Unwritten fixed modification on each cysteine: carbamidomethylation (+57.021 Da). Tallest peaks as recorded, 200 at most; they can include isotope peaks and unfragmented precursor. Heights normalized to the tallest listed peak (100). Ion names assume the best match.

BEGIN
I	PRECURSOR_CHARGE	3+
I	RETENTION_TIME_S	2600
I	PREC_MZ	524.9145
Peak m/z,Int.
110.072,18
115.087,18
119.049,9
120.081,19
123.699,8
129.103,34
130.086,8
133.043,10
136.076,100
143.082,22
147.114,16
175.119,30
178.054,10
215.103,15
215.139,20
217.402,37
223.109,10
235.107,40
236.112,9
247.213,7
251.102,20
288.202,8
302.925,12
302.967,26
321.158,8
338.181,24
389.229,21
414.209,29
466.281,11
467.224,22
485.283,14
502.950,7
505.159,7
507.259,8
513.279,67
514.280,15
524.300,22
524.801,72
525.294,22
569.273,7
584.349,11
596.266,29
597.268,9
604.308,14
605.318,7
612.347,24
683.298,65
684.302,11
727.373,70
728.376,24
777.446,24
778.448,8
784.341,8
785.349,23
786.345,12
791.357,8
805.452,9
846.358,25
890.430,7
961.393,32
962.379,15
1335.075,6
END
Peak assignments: y1 +R = 175.12, y2 +Y = 338.18, y3 +Q[Deamidated] = 467.22, y4 +E = 596.27, y5 +S = 683.30, y6 +Y = 846.36, y7 +D = 961.39, b4 = 414.21, b5 +V = 513.28, b6 +V = 612.35, b7 +D = 727.37, b8 +Y = 890.43, y2-NH3 = 321.16, a5 = 485.28, a6 = 584.35, int VD = 215.10, int YS-CO = 223.11, int YS = 251.10, immonium Y = 136.08, b5+i = 514.28, y4+i = 597.27, y5+i = 684.30, b7+i = 728.38
Matches:
1. ARGEVVDYSEQ[Deamidated]YR (confidence 0.99)
Mods: deamidation on Q11 | Calculated mass: 1571.7216 Da | Error: +0.0 ppm | Share of listed intensity explained: 51% | Bond coverage: 9 of 12 | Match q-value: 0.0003 | Taxon: Homo sapiens | Stretches of unproven order: A1-E4

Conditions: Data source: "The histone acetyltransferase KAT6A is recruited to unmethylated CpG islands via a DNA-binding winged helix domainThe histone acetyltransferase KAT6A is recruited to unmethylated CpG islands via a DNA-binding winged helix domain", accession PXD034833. The sample is from Homo sapiens. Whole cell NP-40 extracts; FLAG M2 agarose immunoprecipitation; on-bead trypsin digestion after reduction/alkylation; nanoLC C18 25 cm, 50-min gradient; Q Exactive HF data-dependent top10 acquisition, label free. Cleaved with trypsin. Instrument = Q Exactive HF; fragmentation = HCD.